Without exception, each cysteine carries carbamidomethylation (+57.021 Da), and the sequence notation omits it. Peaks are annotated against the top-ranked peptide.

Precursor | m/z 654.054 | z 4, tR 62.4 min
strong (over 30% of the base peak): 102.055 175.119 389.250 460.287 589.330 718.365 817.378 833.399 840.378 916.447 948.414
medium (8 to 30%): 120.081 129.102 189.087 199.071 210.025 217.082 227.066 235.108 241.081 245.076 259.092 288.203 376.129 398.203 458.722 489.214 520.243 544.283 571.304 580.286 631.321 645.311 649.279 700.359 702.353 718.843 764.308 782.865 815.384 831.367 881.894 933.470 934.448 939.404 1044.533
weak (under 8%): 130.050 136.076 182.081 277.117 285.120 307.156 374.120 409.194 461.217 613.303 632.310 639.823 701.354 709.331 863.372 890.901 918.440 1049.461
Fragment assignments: 175.119 is y1 +R; 288.203 is y2 +L; 389.250 is y3 +T; 460.287 is y4 +A; 589.330 is y5 +E; 718.365 is y6 +E; 833.399 is y7 +D; 934.448 is y8 +T; 544.283 is b5; 631.321 is b6 +S; 702.353 is b7 +A; 817.378 is b8 +D; 409.194 is b8++; 916.447 is b9 +V; 458.722 is b9++; 1044.533 is b10 +K; 580.286 is b11++ +D; 782.865 is b14++ +FEE; 840.378 is b15++ +D; 890.901 is b16++ +T; 948.414 is b17++ +D; 700.359 is y6-H2O; 815.384 is y7-H2O; 613.303 is b6-H2O; 307.156 is b6-H2O++; 645.311 is b12-NH3++; 709.331 is b13-H2O++; 831.367 is b15-H2O++; 881.894 is b16-H2O++; 939.404 is b17-H2O++; 189.087 is int ST; 199.071 is int DT-H2O; 217.082 is int DT; 227.066 is int ED-H2O; 241.081 is int EE-H2O; 245.076 is int ED; 259.092 is int EE; 277.117 is int FE; 374.120 is int EED; 520.243 is int KDFE; 102.055 is E immonium; 120.081 is F immonium
Putative peptide: ARQSTSADVKDFEEDTDEEATLR
Probability: 99%
Close rivals: none close
PTMs: none
Molecular formula: C106H169N31O46
Calculated mass: 2612.1838 Da
Intensity explained: 82%
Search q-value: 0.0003
Source protein: Polyadenylate-binding protein 1-like 2 (PABPC1L2A, Q5JQF8)

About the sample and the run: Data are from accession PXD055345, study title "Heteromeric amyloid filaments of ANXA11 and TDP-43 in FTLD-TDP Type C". In terms of species, the sample is from Homo sapiens. Recorded for this sample: material: prefrontal cortex, sarkosyl-insoluble filament extract; clinical group: FTLD-TDP type C; extract: sarkosyl-insoluble, chymotrypsin digest; fraction: 1. For digestion, chymotrypsin was used. Precursors were fragmented using HCD; instrument: Q Exactive Plus.